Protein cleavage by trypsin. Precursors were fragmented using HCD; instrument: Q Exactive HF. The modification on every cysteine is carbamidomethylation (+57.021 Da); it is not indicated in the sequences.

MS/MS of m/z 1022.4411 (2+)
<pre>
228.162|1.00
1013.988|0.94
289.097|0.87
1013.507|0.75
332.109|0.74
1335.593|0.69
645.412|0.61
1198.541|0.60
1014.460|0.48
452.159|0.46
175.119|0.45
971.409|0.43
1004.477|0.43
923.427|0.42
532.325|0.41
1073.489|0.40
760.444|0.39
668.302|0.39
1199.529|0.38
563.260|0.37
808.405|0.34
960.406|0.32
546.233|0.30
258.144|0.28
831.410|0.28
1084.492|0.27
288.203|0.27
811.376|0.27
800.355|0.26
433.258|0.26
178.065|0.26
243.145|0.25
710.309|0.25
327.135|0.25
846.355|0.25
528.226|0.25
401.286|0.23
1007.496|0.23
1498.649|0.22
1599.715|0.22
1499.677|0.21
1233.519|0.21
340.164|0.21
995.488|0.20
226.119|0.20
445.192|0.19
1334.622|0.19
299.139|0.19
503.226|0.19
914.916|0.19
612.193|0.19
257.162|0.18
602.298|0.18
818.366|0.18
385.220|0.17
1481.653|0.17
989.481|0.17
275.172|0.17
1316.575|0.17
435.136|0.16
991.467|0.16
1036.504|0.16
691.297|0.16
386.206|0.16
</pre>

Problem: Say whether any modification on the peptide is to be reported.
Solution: No modifications to list.

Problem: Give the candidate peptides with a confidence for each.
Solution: TDDITYHNICTFCQQK (0.90)

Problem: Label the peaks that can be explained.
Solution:
ion	m/z
y2-H2O	257.162
y2-NH3	258.144
y2	275.172
b3	332.109
y3-H2O	385.220
y3-NH3	386.206
b4	445.192
b5-H2O	528.226
b5	546.233
y4	563.260
y10 2+	668.302
b6-H2O	691.297
y12 2+	800.355
y6	811.376
a7	818.366
b7	846.355
b8	960.406
y7	971.409
b9	1073.489
y8	1084.492
y9	1198.541
b10	1233.519
b11-H2O	1316.575
y10	1335.593
b12	1481.653
y11	1498.649
y12	1599.715

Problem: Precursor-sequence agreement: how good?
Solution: Since the calculated m/z is 1022.4486, the error works out to -7.3 ppm.

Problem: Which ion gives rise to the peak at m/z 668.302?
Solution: m/z 668.302 is identified as y10 2+, representing the last 10 residues (HNICTFCQQK), charge 2+.

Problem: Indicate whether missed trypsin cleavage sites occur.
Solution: No.